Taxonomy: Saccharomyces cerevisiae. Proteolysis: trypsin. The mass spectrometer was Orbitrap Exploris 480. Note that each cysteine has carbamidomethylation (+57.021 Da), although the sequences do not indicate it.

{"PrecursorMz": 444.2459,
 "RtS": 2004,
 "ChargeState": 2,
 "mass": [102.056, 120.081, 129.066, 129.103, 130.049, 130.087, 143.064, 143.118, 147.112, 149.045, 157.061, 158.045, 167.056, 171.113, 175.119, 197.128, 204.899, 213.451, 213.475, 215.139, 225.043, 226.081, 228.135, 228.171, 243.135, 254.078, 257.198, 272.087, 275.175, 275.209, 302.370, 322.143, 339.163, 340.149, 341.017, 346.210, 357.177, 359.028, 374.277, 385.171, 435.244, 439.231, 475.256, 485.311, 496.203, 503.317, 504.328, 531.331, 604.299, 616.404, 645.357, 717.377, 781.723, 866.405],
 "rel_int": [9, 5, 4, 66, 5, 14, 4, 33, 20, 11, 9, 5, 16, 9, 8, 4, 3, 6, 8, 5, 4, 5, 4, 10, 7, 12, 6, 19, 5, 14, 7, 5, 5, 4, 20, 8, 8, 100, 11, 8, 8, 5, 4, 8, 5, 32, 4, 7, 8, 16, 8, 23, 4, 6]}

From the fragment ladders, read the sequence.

The precursor has m/z 444.2459 and charge 2+, which gives a neutral mass of 886.477 Da.

With water plus a proton (19.018) as the starting point, the y ladder from the C-terminus reads:
y1 147.112: +128.094 = K
y2 275.209: +128.097 = K
y3 374.277: +99.068 = V
y4 503.317: +129.040 = E
y5 616.404: +113.087 = L/I
From the last y ion up to MH+: 271.08 = unidentified residues

Start at 1.007 (a proton) and follow the b series from the N-terminus:
b1 158.045: +157.038 = E with the terminal +27.99
b2 272.087: +114.042 = N
b3 385.171: +113.084 = L/I

The spectrum is assigned to [Formyl]-ENIEVKK, calculated mass 886.476 Da. The ladders do not distinguish L from I.

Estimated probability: 0.85
Labelled peaks: y1-H2O 129.103, y4 503.317, y1 147.112, b2 272.087, y5 616.404, y2 275.209, y1-NH3 130.087, b2-H2O 254.078, y3 374.277, immonium E 102.056, a3 357.177, y4-H2O 485.311, b3 385.171, precursor-H2O 2+ 435.244, y2-H2O 257.198, b1 158.045, b4-H2O 496.203, a1 130.049